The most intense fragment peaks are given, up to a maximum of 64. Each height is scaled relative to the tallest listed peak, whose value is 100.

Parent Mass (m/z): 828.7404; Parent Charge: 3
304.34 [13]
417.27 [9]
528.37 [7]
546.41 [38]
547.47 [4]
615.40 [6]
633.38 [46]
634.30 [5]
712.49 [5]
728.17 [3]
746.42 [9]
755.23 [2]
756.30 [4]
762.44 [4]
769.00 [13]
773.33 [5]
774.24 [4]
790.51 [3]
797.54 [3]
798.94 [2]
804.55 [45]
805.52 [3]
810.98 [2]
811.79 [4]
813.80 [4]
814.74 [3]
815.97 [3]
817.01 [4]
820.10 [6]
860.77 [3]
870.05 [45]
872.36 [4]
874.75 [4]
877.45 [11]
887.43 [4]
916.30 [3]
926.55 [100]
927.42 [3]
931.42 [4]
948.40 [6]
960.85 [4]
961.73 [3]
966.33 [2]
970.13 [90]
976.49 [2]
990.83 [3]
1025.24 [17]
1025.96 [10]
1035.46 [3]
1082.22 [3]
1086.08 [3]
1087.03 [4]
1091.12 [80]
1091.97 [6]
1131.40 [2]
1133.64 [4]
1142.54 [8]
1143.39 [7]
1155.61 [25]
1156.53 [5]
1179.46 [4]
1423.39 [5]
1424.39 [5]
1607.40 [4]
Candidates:
- TVLADDSAGDYAMILAMLSELER (near certain, 99%)
Formula: C106H174N26O38S2; Precursor mass error: +2.8 ppm; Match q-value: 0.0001; Order not shown by the fragments: T1-V2, A4-A8, G9-A12, M13-I14
Marked peaks:
mz,ion
304.34,y2
417.27,y3
546.41,y4
633.38,y5
746.42,y6
877.45,y7
948.40,y8
1086.08,y20++
1142.54,y21++
773.33,b8
1179.46,b12
712.49,b14++
769.00,b15++
804.55,b16++
870.05,b17++
926.55,b18++
970.13,b19++
1091.12,b21++
1155.61,b22++
528.37,y4-H2O
931.42,y8-NH3
1025.96,b20-H2O++ or b20-NH3++
547.47,y4 iso1
634.30,y5 iso1

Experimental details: The study covers Bathymodiolus thermophilus and Bathymodiolus azoricus. Digestion: trypsin. Fragment masses are of low resolution, good to about 0.5 m/z.